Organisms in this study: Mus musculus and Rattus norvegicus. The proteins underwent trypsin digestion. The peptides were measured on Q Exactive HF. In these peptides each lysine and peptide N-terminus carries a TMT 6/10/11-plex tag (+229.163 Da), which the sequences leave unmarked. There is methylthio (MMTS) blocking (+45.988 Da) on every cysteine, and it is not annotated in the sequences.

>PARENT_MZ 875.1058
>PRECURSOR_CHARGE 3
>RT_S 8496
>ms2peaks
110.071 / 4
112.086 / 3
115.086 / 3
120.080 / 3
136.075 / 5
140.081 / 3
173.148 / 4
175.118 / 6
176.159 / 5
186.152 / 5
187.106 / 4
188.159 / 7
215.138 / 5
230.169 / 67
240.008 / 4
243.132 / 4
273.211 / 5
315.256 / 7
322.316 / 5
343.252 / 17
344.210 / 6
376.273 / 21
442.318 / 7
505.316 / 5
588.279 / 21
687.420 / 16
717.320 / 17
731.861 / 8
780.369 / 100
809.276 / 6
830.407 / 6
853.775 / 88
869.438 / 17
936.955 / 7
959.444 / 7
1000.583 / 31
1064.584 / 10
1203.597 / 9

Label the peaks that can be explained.
ion	m/z
b11++	780.369
prec-CH4SO+++	853.775
tag ion	230.169
y7-CH4SO+	1000.583
y1+	376.273
b3+	588.279
prec-NH3+++	869.438
b4+	717.320
y4-CH4SO+	687.420
y7+	1064.584
b14++	936.955
b6+	959.444
b5+	830.407
b1+	344.210
y2+	505.316
imm. R-NH3	112.086

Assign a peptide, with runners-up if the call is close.
NEDELELRESDVVDVM[+15.9949]EK
Match confidence: secure

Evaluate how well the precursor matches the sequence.
The error is -5.5 ppm, given a calculated m/z of 875.1106.

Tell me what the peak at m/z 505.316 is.
Assignment for m/z 505.316: y2+, i.e. the last 2 residues (EK), charge 1+.

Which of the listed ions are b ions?
b1, b3, b4, b5, b6, b11 and b14.